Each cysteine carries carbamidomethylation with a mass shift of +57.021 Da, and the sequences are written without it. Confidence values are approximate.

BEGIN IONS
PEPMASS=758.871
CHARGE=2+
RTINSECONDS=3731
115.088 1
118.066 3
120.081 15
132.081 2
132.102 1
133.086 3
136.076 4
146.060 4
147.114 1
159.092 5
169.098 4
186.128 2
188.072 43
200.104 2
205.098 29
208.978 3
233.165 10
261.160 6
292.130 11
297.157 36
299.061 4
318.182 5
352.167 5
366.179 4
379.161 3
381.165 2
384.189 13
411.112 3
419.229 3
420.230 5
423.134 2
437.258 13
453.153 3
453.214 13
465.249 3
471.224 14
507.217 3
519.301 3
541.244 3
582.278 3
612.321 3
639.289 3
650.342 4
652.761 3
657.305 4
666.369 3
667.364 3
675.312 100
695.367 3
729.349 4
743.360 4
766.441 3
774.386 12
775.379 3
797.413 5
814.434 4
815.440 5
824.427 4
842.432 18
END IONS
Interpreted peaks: 205.10 (y1 +W), 292.13 (y2 +S), 379.16 (y3 +S), 507.22 (y4 +Q), 675.31 (y6 +PA), 774.39 (y7 +V), 261.16 (b2 +FL), 318.18 (b3 +G), 465.25 (b4 +F), 612.32 (b5 +F), 743.36 (b6 +M), 842.43 (b7 +V), 657.31 (y6-H2O), 824.43 (b7-H2O), 233.17 (a2), 437.26 (a4), 814.43 (a7), 169.10 (internal PA), 200.10 (internal AQ), 297.16 (internal PAQ), 352.17 (internal GFF), 384.19 (internal PAQS), 471.22 (internal PAQSS), 120.08 (Imm-F), 159.09 (Imm-W)
Hits:
1. FLGFFMVPAQSSW (99%)
PTMs: none
Theoretical neutral mass: 1515.7221 Da
Intensity explained: 68%
Cleavages seen: 10 of 12
From protein: Pre-mRNA-processing-splicing factor 8 (PRPF8, Q6P2Q9)
Residues: 2267-2279
Order taken from the database: F1-L2, P8-A9

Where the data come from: Taxon: Homo sapiens. Fragmentation: HCD.